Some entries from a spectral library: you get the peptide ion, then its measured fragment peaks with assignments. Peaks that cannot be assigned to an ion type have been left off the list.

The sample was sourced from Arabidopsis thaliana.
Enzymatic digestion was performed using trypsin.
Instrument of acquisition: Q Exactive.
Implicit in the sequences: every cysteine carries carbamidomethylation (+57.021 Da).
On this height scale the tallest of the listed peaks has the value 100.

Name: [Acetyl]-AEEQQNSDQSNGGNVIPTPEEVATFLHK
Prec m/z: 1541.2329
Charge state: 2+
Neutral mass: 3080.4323
#	mass	abundance	label
1	240.099	5	internal EQ-H2O
2	241.083	2	internal EE-H2O
3	243.100	3	b2
4	257.126	3	internal QQ
5	258.108	4	internal EQ
6	259.093	4	internal EE
7	266.163	3	y2-H2O
8	284.173	7	y2
9	369.141	5	internal EEQ-H2O
10	372.142	9	b3
11	387.155	3	internal EEQ
12	397.257	4	y3
13	445.168	3	internal QNSD
14	500.202	7	b4
15	544.327	5	y4
16	628.261	8	b5
17	645.375	8	y5
18	716.414	12	y6
19	742.302	7	b6
20	812.317	3	b7-NH3
21	815.476	5	y7
22	829.333	12	b7
23	927.340	3	b8-NH3
24	944.359	3	b8
25	1159.463	4	b10
26	1170.621	31	y10
27	1271.666	4	y11
28	1330.524	3	b12
29	1350.707	14	y12-H2O
30	1368.723	100	y12
31	1481.809	20	y13
32	1532.722	4	parent-NH3^2
33	1580.877	4	y14
34	1583.635	7	b15-NH3
35	1600.650	8	b15
36	1694.907	3	y15
37	1808.963	5	y17
38	2010.021	4	y19
//
Conf.: near certain

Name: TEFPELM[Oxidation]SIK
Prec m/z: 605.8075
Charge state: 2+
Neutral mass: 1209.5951
#	mass	abundance	label
1	120.082	67	imm(F)
2	129.104	14	y1-H2O
3	130.087	2	y1-NH3
4	147.114	11	y1
5	173.130	3	internal SI-CO
6	199.110	3	internal PE-CO
7	201.124	2	internal SI
8	203.104	76	a2
9	227.104	7	internal PE
10	231.099	100	b2
11	340.189	6	internal PEL
12	347.232	7	y3
13	378.171	3	b3
14	385.231	8	y7-CH4SO^2
15	417.227	42	y7^2
16	430.270	7	y4-CH4SO
17	487.225	4	internal PELM[Oxidation]
18	490.763	3	y8^2
19	494.269	3	y4
20	543.358	3	y5-CH4SO
21	574.257	6	internal PELM[Oxidation]S
22	672.400	3	y6-CH4SO
23	687.339	2	internal PELM[Oxidation]SI
24	736.399	14	y6
25	769.451	49	y7-CH4SO
26	833.449	61	y7
27	916.518	20	y8-CH4SO
28	980.523	19	y8
//
Conf.: near certain

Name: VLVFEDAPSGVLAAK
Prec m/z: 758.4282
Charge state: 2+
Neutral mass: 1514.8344
#	mass	abundance	label
1	120.082	23	imm(F)
2	129.103	7	y1-H2O
3	130.087	2	y1-NH3
4	147.114	5	y1
5	169.098	1	internal AP
6	185.166	50	a2
7	200.140	1	y2-H2O
8	201.125	2	y2-NH3
9	213.161	100	b2
10	218.151	5	y2
11	219.151	17	internal VF-CO
12	247.145	13	internal VF
13	249.124	7	internal FE-CO
14	277.119	10	internal FE
15	284.126	2	internal DAP
16	289.188	8	y3
17	312.229	19	b3
18	341.183	6	internal PSGV
19	360.230	5	internal LVF
20	371.726	1	y8^2
21	376.189	9	internal VFE
22	392.146	10	internal FED
23	402.274	13	y4
24	454.268	9	internal PSGVL
25	463.181	2	internal FEDA
26	489.273	2	internal LVFE
27	525.306	10	internal PSGVLA
28	558.365	5	y6
29	645.394	5	y7
30	742.450	58	y8
31	813.487	26	y9
32	928.515	32	y10
33	1039.540	5	y11-H2O
34	1057.559	30	y11
35	1204.623	37	y12
36	1303.691	10	y13
//
Conf.: near certain

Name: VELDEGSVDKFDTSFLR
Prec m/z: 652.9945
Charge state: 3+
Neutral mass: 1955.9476
#	mass	abundance	label
1	120.082	15	imm(F)
2	175.120	26	y1
3	201.125	100	a2
4	229.120	84	b2
5	244.131	5	internal DK
6	245.077	7	internal DE
7	302.099	14	internal DEG
8	358.164	4	internal ELD
9	389.130	5	internal DEGS
10	507.279	7	y8^2
11	623.354	39	y5
12	657.844	5	y11^2
13	686.351	20	y12^2
14	738.383	29	y6
15	741.867	19	y13-H2O^2
16	750.878	30	y13^2
17	808.389	34	y14^2
18	864.927	45	y15^2
19	885.452	53	y7
20	920.441	6	y16-H2O^2
21	920.950	8	y16-NH3^2
22	929.450	14	y16^2
23	1013.554	31	y8
24	1128.578	36	y9
25	1210.609	15	y10-NH3
26	1227.661	6	y10
27	1371.682	16	y12
//
Conf.: near certain